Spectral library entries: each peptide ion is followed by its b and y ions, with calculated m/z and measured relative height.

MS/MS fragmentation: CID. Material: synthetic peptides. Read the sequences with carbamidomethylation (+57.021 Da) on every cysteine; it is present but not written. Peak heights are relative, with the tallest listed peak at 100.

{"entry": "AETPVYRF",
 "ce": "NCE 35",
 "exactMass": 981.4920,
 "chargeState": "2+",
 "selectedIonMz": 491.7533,
 "x": [166.086, 201.087, 302.135, 322.187, 341.190, 391.713, 409.214, 456.235, 485.251, 584.319, 661.319, 681.372, 782.420, 817.420],
 "intensity": [7.0, 29.0, 54.0, 6.0, 14.0, 74.0, 9.0, 1.0, 5.0, 3.0, 3.0, 100.0, 45.0, 13.0],
 "assignment": ["y1", "b2", "b3", "y2", "y5++", "y6++", "b7++", "y7++", "y3", "y4", "b6", "y5", "y6", "b7"]}

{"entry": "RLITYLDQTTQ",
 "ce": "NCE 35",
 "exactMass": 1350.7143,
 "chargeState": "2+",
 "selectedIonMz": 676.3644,
 "x": [248.124, 270.192, 349.172, 383.277, 477.230, 484.324, 502.282, 552.806, 592.257, 603.330, 647.388, 705.341, 760.472, 868.405, 875.499, 969.452, 1003.557, 1082.536, 1104.605, 1205.652],
 "intensity": [29.5, 4.2, 17.9, 41.1, 20.0, 25.3, 5.3, 12.6, 53.7, 18.9, 55.8, 26.3, 98.9, 23.2, 35.8, 40.0, 54.7, 4.2, 62.1, 100.0],
 "assignment": ["y2", "b2", "y3", "b3", "y4", "b4", "b8++", "b9++", "y5", "b10++", "b5", "y6", "b6", "y7", "b7", "y8", "b8", "y9", "b9", "b10"]}

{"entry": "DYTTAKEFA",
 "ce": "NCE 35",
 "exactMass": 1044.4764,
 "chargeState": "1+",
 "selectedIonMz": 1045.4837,
 "x": [380.145, 481.193, 494.261, 552.230, 565.298, 666.346, 680.325, 767.393, 809.368, 930.457, 956.436],
 "intensity": [1.0, 2.0, 15.0, 19.0, 9.0, 7.0, 7.0, 9.0, 100.0, 28.0, 92.0],
 "assignment": ["b3", "b4", "y4", "b5", "y5", "y6", "b6", "y7", "b7", "y8", "b8"]}

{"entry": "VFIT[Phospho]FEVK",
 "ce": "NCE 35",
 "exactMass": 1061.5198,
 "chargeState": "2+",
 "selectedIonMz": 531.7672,
 "x": [246.181, 247.144, 360.228, 375.224, 482.233, 522.292, 688.311, 703.306, 816.390, 817.353, 916.422, 963.459],
 "intensity": [11.0, 42.0, 8.0, 7.0, 79.0, 24.0, 2.0, 23.0, 100.0, 39.0, 7.0, 8.0],
 "assignment": ["y2", "b2", "b3", "y3", "y7++", "y4", "b5", "y5", "y6", "b6", "b7", "y7"]}

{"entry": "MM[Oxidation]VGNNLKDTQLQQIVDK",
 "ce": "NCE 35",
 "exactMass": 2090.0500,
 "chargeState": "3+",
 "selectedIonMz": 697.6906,
 "x": [262.140, 279.083, 361.208, 365.708, 378.152, 422.250, 435.173, 452.723, 474.292, 486.280, 510.236, 536.803, 549.216, 560.760, 594.317, 602.351, 624.789, 658.364, 663.259, 681.331, 730.409, 745.361, 771.928, 776.343, 809.390, 828.949, 843.493, 857.460, 865.932, 904.438, 906.994, 915.466, 971.552, 972.979, 980.512, 1019.465, 1072.600, 1120.513, 1187.627, 1248.571, 1361.655],
 "intensity": [15.0, 18.0, 14.0, 3.0, 10.0, 5.0, 10.0, 3.0, 19.0, 6.0, 14.0, 8.0, 16.0, 5.0, 10.0, 27.0, 16.0, 12.0, 12.0, 24.0, 33.0, 18.0, 18.0, 4.0, 11.0, 36.0, 45.0, 52.0, 20.0, 9.0, 100.0, 15.0, 16.0, 19.0, 26.0, 7.0, 11.0, 3.0, 8.0, 5.0, 2.0],
 "assignment": ["y2", "b2", "y3", "y6++", "b3", "y7++", "b4", "b8++", "y4", "y8++", "b9++", "y9++", "b5", "b10++", "y10++", "y5", "b11++", "y11++", "b6", "b12++", "y6", "b13++", "y13++", "b7", "b14++", "y14++", "y7", "y15++", "b15++", "b8", "y16++", "b16++", "y8", "b17++", "y17++", "b9", "y9", "b10", "y10", "b11", "b12"]}

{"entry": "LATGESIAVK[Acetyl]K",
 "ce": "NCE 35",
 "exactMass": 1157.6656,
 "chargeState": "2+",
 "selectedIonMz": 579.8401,
 "x": [185.128, 286.176, 317.218, 343.198, 416.287, 472.240, 487.324, 523.298, 559.272, 600.408, 672.356, 687.440, 743.393, 816.483, 842.462, 873.504, 974.552, 1012.567, 1045.589],
 "intensity": [7.0, 7.0, 32.0, 2.0, 24.0, 9.0, 100.0, 7.0, 7.0, 15.0, 33.0, 33.0, 8.0, 12.0, 31.0, 26.0, 50.0, 22.0, 4.0],
 "assignment": ["b2", "b3", "y2", "b4", "y3", "b5", "y4", "y10++", "b6", "y5", "b7", "y6", "b8", "y7", "b9", "y8", "y9", "b10", "y10"]}